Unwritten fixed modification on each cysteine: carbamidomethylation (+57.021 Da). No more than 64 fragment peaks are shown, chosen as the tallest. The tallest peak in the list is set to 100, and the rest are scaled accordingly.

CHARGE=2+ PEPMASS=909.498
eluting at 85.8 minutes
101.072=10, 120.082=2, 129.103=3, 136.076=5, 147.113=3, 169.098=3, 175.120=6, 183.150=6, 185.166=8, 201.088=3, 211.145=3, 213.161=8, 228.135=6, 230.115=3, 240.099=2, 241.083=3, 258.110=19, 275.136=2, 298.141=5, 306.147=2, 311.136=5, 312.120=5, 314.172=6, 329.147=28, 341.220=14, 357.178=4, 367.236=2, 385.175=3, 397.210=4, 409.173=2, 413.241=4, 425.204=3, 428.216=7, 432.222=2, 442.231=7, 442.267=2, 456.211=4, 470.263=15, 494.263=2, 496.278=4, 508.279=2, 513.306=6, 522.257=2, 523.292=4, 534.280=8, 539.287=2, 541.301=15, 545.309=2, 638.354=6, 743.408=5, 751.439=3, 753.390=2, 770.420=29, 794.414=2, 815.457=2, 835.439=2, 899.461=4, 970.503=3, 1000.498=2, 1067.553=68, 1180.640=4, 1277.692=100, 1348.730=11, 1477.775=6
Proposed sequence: LVQEAPIPAEPGALQER
Match confidence: near certain
Other candidates: n/a
Modifications: none
Chemical formula: C80H132N22O26
Theoretical neutral mass: 1816.9683 Da
From protein: Envoplakin (EVPL, Q92817)
Residues: 655-671
Species: Homo sapiens
Measured neutral mass: 1816.981 Da
Order not shown by the fragments: L1-V2, P11-A13, Q15-E16
Assignments: 101.07 is Imm-Q, 169.10 is internal AP, 175.12 is y(1), 183.15 is internal PI-28, 185.17 is a(2), 201.09 is internal EA, 211.15 is internal PI, 213.16 is b(2), 228.14 is internal VQ, 230.12 is internal QE-28, 240.10 is internal QE-18, 258.11 is internal QE, 298.14 is internal EAP, 311.14 is internal QEA-18, 329.15 is internal QEA, 341.22 is b(3), 357.18 is internal VQE, 428.22 is internal VQEA, 432.22 is y(3), 442.23 is internal ALQE, 442.27 is a(4), 470.26 is b(4), 508.28 is internal PIPAE, 513.31 is a(5), 523.29 is b(5)-18, 534.28 is y(10)^2, 541.30 is b(5), 545.31 is y(4), 638.35 is b(6), 751.44 is b(7), 753.39 is y(7)-17, 770.42 is y(7), 794.41 is y(15)-18^2, 899.46 is y(8), 970.50 is y(9), 1067.55 is y(10), 1180.64 is y(11), 1277.69 is y(12), 1348.73 is y(13), 1477.78 is y(14)

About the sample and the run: The sample was obtained from Homo sapiens. Sample details: material: saliva; clinical group: healthy; fraction: 2. Precursor fragmentation: HCD.